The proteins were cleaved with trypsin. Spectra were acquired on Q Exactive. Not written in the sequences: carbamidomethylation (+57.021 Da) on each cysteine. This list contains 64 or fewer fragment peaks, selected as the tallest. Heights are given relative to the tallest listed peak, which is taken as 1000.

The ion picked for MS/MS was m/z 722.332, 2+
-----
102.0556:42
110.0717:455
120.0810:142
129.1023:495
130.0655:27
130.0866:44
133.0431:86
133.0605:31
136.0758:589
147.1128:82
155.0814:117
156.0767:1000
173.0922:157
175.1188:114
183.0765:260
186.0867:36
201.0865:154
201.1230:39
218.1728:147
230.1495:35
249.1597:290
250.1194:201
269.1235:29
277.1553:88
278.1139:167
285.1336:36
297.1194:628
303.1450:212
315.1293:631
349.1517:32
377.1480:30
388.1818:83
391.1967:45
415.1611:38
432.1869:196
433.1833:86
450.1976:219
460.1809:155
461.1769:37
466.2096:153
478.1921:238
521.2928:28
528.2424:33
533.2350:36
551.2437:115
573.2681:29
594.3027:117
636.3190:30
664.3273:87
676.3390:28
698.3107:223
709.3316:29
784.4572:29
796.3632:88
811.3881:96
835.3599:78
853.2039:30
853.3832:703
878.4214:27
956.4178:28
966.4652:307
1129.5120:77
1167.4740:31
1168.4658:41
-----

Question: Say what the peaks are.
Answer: y1 156.0767; y7 853.3832; b3 315.1293; b3-H2O 297.1194; immonium Y 136.0758; immonium H 110.0717; y8 966.4652; int(YI-CO) 249.1597; b2-H2O 183.0765; b4 478.1921; a4 450.1976; y2 303.1450; int(NY-CO) 250.1194; int(NY) 278.1139; a2 173.0922; b4-H2O 460.1809; b2 201.0865; y3 466.2096; immonium F 120.0810; y4 594.3027; y6 796.3632; int(YI) 277.1553; int(GSDK) 388.1818; int(NYI) 391.1967; a1 102.0556; int(AN) 186.0867; y2-H2O 285.1336; int(ANY) 349.1517; y5 709.3316; b5-H2O 573.2681

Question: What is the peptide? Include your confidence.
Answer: EANYIGSDKYFH 0.99